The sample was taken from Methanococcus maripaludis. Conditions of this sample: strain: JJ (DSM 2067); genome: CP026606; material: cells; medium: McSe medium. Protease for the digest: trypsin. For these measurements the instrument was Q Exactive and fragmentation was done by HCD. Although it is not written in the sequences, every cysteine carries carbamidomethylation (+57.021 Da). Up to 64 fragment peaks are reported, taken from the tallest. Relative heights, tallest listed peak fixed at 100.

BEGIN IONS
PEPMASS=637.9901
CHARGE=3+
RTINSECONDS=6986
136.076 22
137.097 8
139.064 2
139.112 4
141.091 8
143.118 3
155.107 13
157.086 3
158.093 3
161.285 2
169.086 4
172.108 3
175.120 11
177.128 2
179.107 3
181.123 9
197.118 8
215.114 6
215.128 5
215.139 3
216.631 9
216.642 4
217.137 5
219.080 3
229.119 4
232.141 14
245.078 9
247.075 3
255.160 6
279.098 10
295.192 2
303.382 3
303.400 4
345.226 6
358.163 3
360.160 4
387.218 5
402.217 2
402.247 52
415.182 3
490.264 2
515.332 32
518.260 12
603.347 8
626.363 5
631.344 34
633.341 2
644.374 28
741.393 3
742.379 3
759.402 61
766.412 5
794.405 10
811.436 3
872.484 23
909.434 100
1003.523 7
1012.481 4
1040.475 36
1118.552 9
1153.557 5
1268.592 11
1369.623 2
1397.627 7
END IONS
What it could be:
* RVMMLYDMLDELGIGR (99%)
Mods: none | Formula: C82H138N22O24S3 | Monoisotopic mass: 1910.9416 Da | Precursor mass error: +3.6 ppm | Matched intensity: 82% | Protein: Hydrogenase iron-sulfur subunit (vhcD, A0A2L1C8B3) | Residues: 85-100 | Protein's organism: Methanococcus maripaludis | Measured neutral mass: 1910.948 Da | Residues whose order the peaks leave open: R1-M3
Annotation: 136.076 -> immonium Y; 158.093 -> y1-NH3; 175.120 -> y1; 215.114 -> y2-NH3; 219.080 -> DM-CO internal; 229.119 -> LD internal; 232.141 -> y2; 245.078 -> DE internal; 247.075 -> DM internal; 279.098 -> YD internal; 345.226 -> y3; 358.163 -> LDE internal; 360.160 -> DML internal; 387.218 -> b3; 402.247 -> y4; 415.182 -> DELG internal; 490.264 -> a4; 515.332 -> y5; 518.260 -> b4; 603.347 -> a5; 626.363 -> y6-H2O; 631.344 -> b5; 644.374 -> y6; 741.393 -> y7-H2O; 742.379 -> y7-NH3; 759.402 -> y7; 766.412 -> a6; 794.405 -> b6; 872.484 -> y8; 909.434 -> b7; 1003.523 -> y9; 1012.481 -> a8; 1040.475 -> b8; 1118.552 -> y10; 1153.557 -> b9; 1268.592 -> b10; 1397.627 -> b11